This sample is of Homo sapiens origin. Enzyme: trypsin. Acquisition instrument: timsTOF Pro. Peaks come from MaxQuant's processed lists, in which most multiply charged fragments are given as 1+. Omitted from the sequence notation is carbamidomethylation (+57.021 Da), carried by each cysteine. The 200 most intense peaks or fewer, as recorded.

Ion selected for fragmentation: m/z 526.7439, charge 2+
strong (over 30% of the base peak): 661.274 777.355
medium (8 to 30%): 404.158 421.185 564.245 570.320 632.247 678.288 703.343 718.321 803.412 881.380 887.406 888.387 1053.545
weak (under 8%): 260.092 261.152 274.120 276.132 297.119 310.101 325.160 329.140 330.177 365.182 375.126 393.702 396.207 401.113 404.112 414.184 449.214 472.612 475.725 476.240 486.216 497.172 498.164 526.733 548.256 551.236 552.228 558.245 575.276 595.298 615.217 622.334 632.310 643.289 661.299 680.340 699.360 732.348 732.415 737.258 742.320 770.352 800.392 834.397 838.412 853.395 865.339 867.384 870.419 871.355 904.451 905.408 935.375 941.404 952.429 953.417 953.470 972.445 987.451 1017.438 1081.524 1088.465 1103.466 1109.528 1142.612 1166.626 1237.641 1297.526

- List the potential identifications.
  FQVQECNK
Chance of being right: 95%
Competing matches: none

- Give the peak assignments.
  261.152 is y2+; 421.185 is y3+; 678.288 is y5+; 777.355 is y6+; 905.408 is y7+; 276.132 is b2+; 632.310 is b5+; 404.158 is y3-NH3+; 661.274 is y5-NH3+; 887.406 is y7-H2O+; 888.387 is y7-NH3+